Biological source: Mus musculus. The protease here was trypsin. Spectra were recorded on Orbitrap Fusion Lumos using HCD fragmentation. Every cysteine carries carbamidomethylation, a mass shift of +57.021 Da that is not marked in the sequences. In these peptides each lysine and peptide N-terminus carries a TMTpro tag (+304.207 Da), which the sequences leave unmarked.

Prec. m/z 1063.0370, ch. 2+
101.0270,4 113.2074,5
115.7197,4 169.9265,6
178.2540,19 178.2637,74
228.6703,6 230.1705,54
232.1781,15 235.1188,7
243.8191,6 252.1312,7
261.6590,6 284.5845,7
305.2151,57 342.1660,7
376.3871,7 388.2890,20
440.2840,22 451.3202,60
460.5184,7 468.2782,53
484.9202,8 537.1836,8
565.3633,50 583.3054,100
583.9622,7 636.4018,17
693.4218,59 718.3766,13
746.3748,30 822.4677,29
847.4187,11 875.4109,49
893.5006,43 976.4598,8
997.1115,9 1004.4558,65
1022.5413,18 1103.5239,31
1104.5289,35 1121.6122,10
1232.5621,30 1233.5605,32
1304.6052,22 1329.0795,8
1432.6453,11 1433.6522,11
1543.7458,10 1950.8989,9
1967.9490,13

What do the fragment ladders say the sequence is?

Precursor (2+) at m/z 1063.0370: neutral mass 2124.059 Da.

From the C-terminus, the y series, with water plus one proton (19.018) as its origin:
y1 451.3202: +432.3024 = K(+304.21)
y2 565.3633: +114.0431 = N
y3 636.4018: +71.0385 = A
y4 693.4218: +57.0200 = G
y5 822.4677: +129.0459 = E
y6 893.5006: +71.0329 = A
y7 1022.5413: +129.0407 = E
y8 1121.6122: +99.0709 = V
Final y -> MH+: 1003.45 = residues not identified by this step

The b ladder begins at 1.007 (a proton) and is read from the N-terminus:
b1 468.2782: +467.2709 = Y with the terminal +304.21
b2 583.3054: +115.0272 = D
b3 746.3748: +163.0694 = Y
b4 875.4109: +129.0361 = E
b5 1004.4558: +129.0449 = E
b6 1103.5239: +99.0681 = V
b7 1232.5621: +129.0382 = E
b9 1432.6453: +200.0832 = possibly A + E

The peptide in the match is YDYEEVEAEGANK, at 2124.051 Da by calculation.

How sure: 99%
Explained peaks:
451.3202  y1 +K
565.3633  y2 +N
636.4018  y3 +A
693.4218  y4 +G
822.4677  y5 +E
893.5006  y6 +A
1022.5413  y7 +E
1121.6122  y8 +V
468.2782  b1 +Y
583.3054  b2 +D
746.3748  b3 +Y
875.4109  b4 +E
1004.4558  b5 +E
1103.5239  b6 +V
1232.5621  b7 +E
1432.6453  b9 +AE
440.2840  a1
718.3766  a3
847.4187  a4
976.4598  a5
537.1836  internal DYEE
305.2151  tag ion
1104.5289  b6 isotope
1233.5605  b7 isotope
1433.6522  b9 isotope